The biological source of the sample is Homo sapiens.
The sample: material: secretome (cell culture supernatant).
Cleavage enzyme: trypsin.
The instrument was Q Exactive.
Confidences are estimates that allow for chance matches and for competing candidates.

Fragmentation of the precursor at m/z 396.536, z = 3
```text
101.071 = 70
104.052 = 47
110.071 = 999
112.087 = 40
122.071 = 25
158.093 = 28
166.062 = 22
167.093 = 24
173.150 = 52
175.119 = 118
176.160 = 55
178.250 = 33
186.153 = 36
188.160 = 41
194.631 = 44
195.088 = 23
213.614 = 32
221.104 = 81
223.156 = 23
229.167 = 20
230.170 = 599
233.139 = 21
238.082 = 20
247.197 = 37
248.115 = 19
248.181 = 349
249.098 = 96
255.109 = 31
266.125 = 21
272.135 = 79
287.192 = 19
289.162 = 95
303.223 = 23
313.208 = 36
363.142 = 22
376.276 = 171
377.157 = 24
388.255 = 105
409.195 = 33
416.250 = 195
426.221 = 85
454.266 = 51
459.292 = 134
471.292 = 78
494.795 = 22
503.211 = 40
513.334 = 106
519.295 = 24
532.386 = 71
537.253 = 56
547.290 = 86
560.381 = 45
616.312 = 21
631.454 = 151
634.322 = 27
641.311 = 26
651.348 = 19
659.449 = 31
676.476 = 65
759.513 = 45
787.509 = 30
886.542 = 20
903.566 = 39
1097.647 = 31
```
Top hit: (tmt)-WMSQHNR
Match probability: 99%
Mods: a TMT 6/10/11-plex tag on the N-terminus; Intensity explained: 54%; Bond coverage: 6 of 6; Protein: Platelet-activating factor acetylhydrolase IB subunit alpha2 (PAFAH1B2, P68402); Organism: Homo sapiens; Order taken from the database: none
Identified fragments:
- imm Q, 101.071
- imm M, 104.052
- imm H, 110.071
- imm R-NH3, 112.087
- y1-NH3, 158.093
- y1, 175.119
- y3(2+), 213.614
- whole tag, 230.170
- internal QH, 266.125
- y2-NH3, 272.135
- y2, 289.162
- a1, 388.255
- y3-NH3, 409.195
- b1, 416.250
- y3, 426.221
- a2, 519.295
- y4-NH3, 537.253
- b2, 547.290
- b3-H2O, 616.312
- b3, 634.322
- y5, 641.311